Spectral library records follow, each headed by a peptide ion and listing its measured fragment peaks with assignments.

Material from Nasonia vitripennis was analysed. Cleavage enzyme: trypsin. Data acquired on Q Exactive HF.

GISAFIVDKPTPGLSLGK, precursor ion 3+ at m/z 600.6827
129.102 = 46 y(1)-H2O
136.076 = 20
143.118 = 100 a(2)
147.112 = 12 y(1)
171.112 = 31 b(2)
175.119 = 12
185.164 = 17
199.180 = 22
204.134 = 13 y(2)
226.118 = 11
227.175 = 8
233.164 = 18 int FI-CO
240.133 = 16 b(3)-H2O
244.129 = 13 int DK
258.143 = 11 b(3)
261.158 = 11 int FI
306.144 = 27 int SAF
311.171 = 12 b(4)-H2O
404.248 = 9 y(4)
419.228 = 13 int ISAF
430.234 = 25
559.282 = 23
606.351 = 18 y(12)²⁺
653.300 = 18
658.349 = 17
662.897 = 15 y(13)²⁺
671.407 = 36 y(7)
731.382 = 8
736.430 = 15 y(14)²⁺
772.448 = 11 y(8)
789.388 = 7
815.463 = 36 y(16)²⁺
816.363 = 17
869.508 = 56 y(9)
908.437 = 8
976.398 = 45
988.494 = 13
997.609 = 9 y(10)
1112.626 = 17 y(11)
1211.703 = 12 y(12)
Assignment confidence: near certain, 99%

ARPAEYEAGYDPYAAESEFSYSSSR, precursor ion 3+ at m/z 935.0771
233.129 = 24 int PY-CO
261.123 = 16 int PY
310.176 = 8
332.161 = 16 int PYA
349.184 = 8 y(3)
436.214 = 18 y(4)
599.277 = 21 y(5)
660.795 = 12 b(12)²⁺
686.310 = 34 y(6)
777.844 = 10 b(14)²⁺
790.847 = 10 y(14)²⁺
791.354 = 13 y(14)²⁺ isotope
817.384 = 18 b(7)
833.380 = 53 y(7)
888.422 = 17 b(8)
889.412 = 8
910.189 = 9
910.444 = 14
910.693 = 15
918.396 = 9
945.444 = 20 b(9)
962.421 = 29 y(8)
966.476 = 8
1049.452 = 61 y(9)
1051.433 = 9
1080.522 = 8
1096.064 = 10
1096.550 = 10
1108.512 = 20 b(10)
1151.547 = 9
1160.491 = 8 y(10)-H2O
1178.494 = 46 y(10)
1205.519 = 8 b(11)-H2O
1223.531 = 100 b(11)
1249.532 = 56 y(11)
1320.572 = 42
1483.643 = 21 b(13)
1554.710 = 10
1555.691 = 9
1580.686 = 21 y(14)
Assignment confidence: near certain, 99%

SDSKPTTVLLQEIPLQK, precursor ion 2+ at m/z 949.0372
136.076 = 13
147.113 = 17 y(1)
175.119 = 24
198.123 = 14
200.103 = 16
201.123 = 11
204.087 = 15
216.134 = 49
218.149 = 15
258.145 = 13 y(2)-NH3
275.170 = 12 y(2)
306.159 = 12
339.203 = 14 int PLQ
400.181 = 15 b(4)-H2O
485.308 = 100 y(4)
532.254 = 73
719.344 = 19
832.433 = 13
848.002 = 11 y(15)²⁺
855.486 = 12 y(7)
890.365 = 17
903.462 = 12
943.486 = 13
968.579 = 18 y(8)
995.586 = 13
1004.505 = 19
1008.508 = 12
1060.469 = 40
1081.678 = 17 y(9)
1171.584 = 39
1219.599 = 15
1223.538 = 29
1299.689 = 14 b(12)
1306.638 = 30
1324.582 = 38
1412.759 = 23 b(13)
1419.723 = 14
1479.880 = 64 y(13)
1567.706 = 18
1568.688 = 12
Assignment confidence: near certain, 99%

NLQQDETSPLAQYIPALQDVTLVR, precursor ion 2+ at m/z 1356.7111
242.149 = 5 int LQ
257.125 = 4 int QQ
356.192 = 5 b(3)
484.250 = 3 b(4)
488.318 = 6 y(4)
587.386 = 7 y(5)
599.275 = 3 b(5)
686.388 = 4 int PLAQYI
702.415 = 5 y(6)
728.314 = 3 b(6)
811.357 = 3 b(7)-H2O
812.339 = 4 b(7)-NH3
829.369 = 3 b(7)
830.481 = 7 y(7)
881.364 = 5
898.383 = 5 b(8)-H2O
899.370 = 5 b(8)-NH3
916.395 = 4 b(8)
943.562 = 5 y(8)
1111.645 = 100 y(10)
1126.510 = 5
1197.573 = 3 b(11)
1224.730 = 17 y(11)
1387.792 = 17 y(12)
1428.708 = 3
1432.692 = 3
1488.695 = 3 b(13)
1498.826 = 4 y(13)-NH3
1515.854 = 14 y(13)
1586.889 = 13 y(14)
1624.835 = 3
1797.035 = 35 y(16)
1857.867 = 4
1858.847 = 5
1884.072 = 12 y(17)
1885.048 = 12
1985.107 = 6 y(18)
2043.031 = 4
2230.165 = 3
2271.051 = 3
Assignment confidence: near certain, 99%

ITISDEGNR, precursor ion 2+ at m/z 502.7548
70.066 = 19
72.081 = 17
74.061 = 9 immonium T
84.045 = 12 immonium E-H2O
84.081 = 25
86.097 = 100 immonium L/I
89.071 = 11
101.071 = 17
102.055 = 15 immonium E
110.071 = 27
120.081 = 9
129.102 = 52
130.086 = 21
133.043 = 12
136.075 = 12
142.122 = 7
147.113 = 40
157.097 = 12
173.128 = 33
175.119 = 13 y(1)
183.076 = 8
187.144 = 33 a(2)
197.128 = 13 b(2)-H2O
200.102 = 19
201.123 = 16
215.139 = 23 b(2)
227.102 = 8
242.665 = 7
258.144 = 11
299.061 = 9
373.208 = 26
458.250 = 8
475.224 = 11 y(4)
589.280 = 7
590.253 = 8 y(5)
627.345 = 15
677.283 = 31 y(6)
790.367 = 22 y(7)
803.457 = 9
891.415 = 8 y(8)
Assignment confidence: near certain, 99%

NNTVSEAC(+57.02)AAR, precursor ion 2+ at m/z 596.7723
84.081 = 5
86.097 = 6
87.056 = 6 a(1)
110.071 = 5
129.102 = 14
130.086 = 4
147.113 = 8
155.118 = 4
175.119 = 11 y(1)
183.113 = 4 int TV-H2O
184.071 = 12
195.040 = 7
201.122 = 4 int TV
212.066 = 17 b(2)-NH3
216.097 = 5 int NT
218.150 = 11
219.115 = 5
229.093 = 48 b(2)
269.088 = 4
295.104 = 8
312.129 = 34 b(3)-H2O
313.109 = 7
317.192 = 5 y(3)
330.141 = 14 b(3)
366.175 = 8
394.170 = 4
408.231 = 9
411.197 = 11 b(4)-H2O
473.725 = 10 y(9)-H2O²⁺
477.221 = 11 y(4)
548.260 = 23 y(5)
677.302 = 16 y(6)
746.319 = 4 y(7)-H2O
764.334 = 100 y(7)
846.396 = 4
863.403 = 49 y(8)
947.448 = 7
964.449 = 28 y(9)
966.449 = 5
975.478 = 6
Assignment confidence: near certain, 99%